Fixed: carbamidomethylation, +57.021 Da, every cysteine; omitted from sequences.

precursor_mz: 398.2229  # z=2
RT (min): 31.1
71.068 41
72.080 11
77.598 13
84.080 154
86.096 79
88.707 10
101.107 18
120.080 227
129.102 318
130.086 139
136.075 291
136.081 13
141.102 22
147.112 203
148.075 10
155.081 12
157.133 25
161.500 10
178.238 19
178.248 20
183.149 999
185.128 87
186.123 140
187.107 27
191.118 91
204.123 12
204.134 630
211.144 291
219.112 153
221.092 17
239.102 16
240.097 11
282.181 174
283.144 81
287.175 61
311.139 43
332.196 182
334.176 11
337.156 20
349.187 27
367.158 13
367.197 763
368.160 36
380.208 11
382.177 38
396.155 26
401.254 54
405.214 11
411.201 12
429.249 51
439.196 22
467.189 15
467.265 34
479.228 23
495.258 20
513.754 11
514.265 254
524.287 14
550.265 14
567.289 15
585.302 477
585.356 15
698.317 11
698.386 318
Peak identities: {"147.112": "y(1)", "204.134": "y(2)", "367.197": "y(3)", "514.265": "y(4)", "585.302": "y(5)", "698.386": "y(6)", "211.144": "b(2)", "282.181": "b(3)", "429.249": "b(4)", "129.102": "y(1)-18", "130.086": "y(1)-17", "186.123": "y(2)-18", "187.107": "y(2)-17", "349.187": "y(3)-18", "183.149": "a(2)", "401.254": "a(4)", "157.133": "LA-28 internal", "185.128": "LA internal", "191.118": "AF-28 internal", "219.112": "AF internal", "221.092": "YG internal", "283.144": "FY-28 internal", "311.139": "FY internal", "332.196": "LAF internal", "368.160": "FYG internal", "382.177": "AFY internal", "439.196": "AFYG internal", "495.258": "LAFY internal", "84.080": "immonium K-17", "86.096": "immonium L/I", "101.107": "immonium K", "120.080": "immonium F", "136.075": "immonium Y"}
Assignment: PLAFYGK
How sure: 99%
Modifications: none
Elemental formula: C40H58N8O9
Precursor error: -1.8 ppm
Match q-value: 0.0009

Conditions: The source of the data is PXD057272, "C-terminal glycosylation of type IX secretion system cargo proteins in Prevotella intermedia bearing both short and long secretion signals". The sample was sourced from Prevotella intermedia ATCC 25611 = DSM 20706. Sample details: strain: ATCC 25611; medium: brain-heart infusion and tryptic soy broth with hemin, vitamin K and cysteine; time: 24 h growth. The enzyme used for digestion was trypsin. Recorded with HCD fragmentation (instrument: Orbitrap Fusion Lumos).